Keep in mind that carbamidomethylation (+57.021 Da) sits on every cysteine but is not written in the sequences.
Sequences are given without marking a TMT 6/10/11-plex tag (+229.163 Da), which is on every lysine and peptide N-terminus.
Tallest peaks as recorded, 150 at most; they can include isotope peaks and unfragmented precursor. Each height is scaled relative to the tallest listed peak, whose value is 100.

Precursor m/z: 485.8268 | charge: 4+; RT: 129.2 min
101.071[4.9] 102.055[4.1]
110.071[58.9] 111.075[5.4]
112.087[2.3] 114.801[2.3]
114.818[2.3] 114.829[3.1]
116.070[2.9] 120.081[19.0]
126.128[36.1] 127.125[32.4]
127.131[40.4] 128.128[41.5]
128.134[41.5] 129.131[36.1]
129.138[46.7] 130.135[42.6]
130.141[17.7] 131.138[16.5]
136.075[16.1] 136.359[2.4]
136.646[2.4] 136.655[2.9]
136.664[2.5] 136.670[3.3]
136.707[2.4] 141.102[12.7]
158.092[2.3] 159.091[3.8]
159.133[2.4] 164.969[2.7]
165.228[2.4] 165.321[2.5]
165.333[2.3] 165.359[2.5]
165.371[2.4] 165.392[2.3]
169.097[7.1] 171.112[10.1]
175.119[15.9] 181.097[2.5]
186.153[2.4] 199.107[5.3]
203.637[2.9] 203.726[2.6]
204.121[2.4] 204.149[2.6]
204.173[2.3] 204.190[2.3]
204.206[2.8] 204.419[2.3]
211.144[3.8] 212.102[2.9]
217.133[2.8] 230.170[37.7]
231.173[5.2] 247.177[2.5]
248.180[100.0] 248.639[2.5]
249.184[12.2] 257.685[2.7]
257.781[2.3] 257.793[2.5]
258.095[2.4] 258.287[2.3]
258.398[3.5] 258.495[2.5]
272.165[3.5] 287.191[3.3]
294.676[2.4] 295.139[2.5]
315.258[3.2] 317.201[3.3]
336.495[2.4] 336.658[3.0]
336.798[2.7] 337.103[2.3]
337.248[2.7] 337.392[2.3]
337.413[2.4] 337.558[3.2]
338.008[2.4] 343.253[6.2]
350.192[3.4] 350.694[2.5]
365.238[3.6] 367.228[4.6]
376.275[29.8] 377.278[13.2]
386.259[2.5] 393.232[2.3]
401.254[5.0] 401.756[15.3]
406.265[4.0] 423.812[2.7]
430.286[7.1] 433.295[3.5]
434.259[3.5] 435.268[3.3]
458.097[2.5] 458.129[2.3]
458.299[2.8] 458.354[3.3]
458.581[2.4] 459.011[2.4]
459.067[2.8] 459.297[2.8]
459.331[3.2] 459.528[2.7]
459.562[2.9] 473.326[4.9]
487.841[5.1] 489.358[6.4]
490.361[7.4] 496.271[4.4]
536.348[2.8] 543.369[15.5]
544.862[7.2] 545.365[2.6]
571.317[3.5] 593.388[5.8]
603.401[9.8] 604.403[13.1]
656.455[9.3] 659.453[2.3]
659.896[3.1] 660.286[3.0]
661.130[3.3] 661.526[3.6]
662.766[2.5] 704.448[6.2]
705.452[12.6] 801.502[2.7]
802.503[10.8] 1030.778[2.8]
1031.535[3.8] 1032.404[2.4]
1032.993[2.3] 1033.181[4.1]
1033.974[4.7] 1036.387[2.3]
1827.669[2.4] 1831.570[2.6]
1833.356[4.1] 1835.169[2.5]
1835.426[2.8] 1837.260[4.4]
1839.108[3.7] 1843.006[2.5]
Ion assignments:
m/z 376.28: y1
m/z 423.81: y3^2
m/z 459.33: y4^2
m/z 487.84: y5^2
m/z 544.86: y6^2
m/z 593.39: y7^2
m/z 317.20: b1
m/z 430.29: b2
m/z 543.37: b3
m/z 656.46: b4
m/z 536.35: y6-NH3^2
m/z 230.17: tag ion
m/z 126.13: tag reporter
m/z 127.13: tag reporter
m/z 127.13: tag reporter
m/z 128.13: tag reporter
m/z 128.13: tag reporter
m/z 129.13: tag reporter
m/z 129.14: tag reporter
m/z 130.14: tag reporter
m/z 130.14: tag reporter
m/z 131.14: tag reporter
m/z 231.17: tag ion iso1
m/z 377.28: y1 iso1
m/z 545.37: y6^2 iso1
Peptide call: SLLLVPNGALKK
Match confidence: 90%
Mods: only the fixed ones
Elemental formula: C82[13C]12H165N18[15N]3O21
Calculated mass: 1939.2803 Da
Mass error: -1.1 ppm
Explained intensity: 43%
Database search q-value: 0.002
From protein: COMM domain-containing protein 7 (Commd7, Q8BG94)
Protein positions: 74-85
Species: Mus musculus
Stretches of unproven order: L10-K11

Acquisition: The sample is from Mus musculus. Cleaved with trypsin. Note that the data were acquired on Q Exactive with HCD fragmentation.